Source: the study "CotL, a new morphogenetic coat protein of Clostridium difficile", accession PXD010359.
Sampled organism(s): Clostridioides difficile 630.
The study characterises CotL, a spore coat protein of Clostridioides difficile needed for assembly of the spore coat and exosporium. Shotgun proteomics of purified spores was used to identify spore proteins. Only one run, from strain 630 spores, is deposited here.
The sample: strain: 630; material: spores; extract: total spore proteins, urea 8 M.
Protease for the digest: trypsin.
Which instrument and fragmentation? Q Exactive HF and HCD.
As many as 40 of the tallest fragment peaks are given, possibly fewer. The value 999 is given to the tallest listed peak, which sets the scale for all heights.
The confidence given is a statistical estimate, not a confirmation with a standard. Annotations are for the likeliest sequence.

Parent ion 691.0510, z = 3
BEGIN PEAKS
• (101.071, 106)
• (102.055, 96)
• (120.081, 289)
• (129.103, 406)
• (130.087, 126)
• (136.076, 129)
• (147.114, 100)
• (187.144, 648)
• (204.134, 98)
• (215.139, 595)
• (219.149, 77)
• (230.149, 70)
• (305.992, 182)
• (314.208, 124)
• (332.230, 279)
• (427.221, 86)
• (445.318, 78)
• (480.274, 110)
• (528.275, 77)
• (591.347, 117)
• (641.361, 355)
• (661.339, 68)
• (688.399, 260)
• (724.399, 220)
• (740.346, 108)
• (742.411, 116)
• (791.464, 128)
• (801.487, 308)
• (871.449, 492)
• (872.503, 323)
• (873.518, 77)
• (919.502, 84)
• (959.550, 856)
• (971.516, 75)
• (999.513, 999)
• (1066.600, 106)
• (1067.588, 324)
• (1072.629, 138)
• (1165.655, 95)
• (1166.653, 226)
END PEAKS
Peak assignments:
147.11  y1
332.23  y2
445.32  y3
688.40  y5
801.49  y6
872.50  y7
959.55  y8
480.27  y8^2
1072.63  y9
528.28  b4
641.36  b5
742.41  b6
871.45  b7
999.51  b8
129.10  y1-H2O
130.09  y1-NH3
724.40  b6-H2O
427.22  b7-H2O^2
971.52  a8
187.14  IT-CO internal
215.14  IT internal
101.07  Q immonium
102.06  E immonium
Top hit: LREEITEQISALNELK(cam)K - 75%
Precursor neutral mass: 2070.131 Da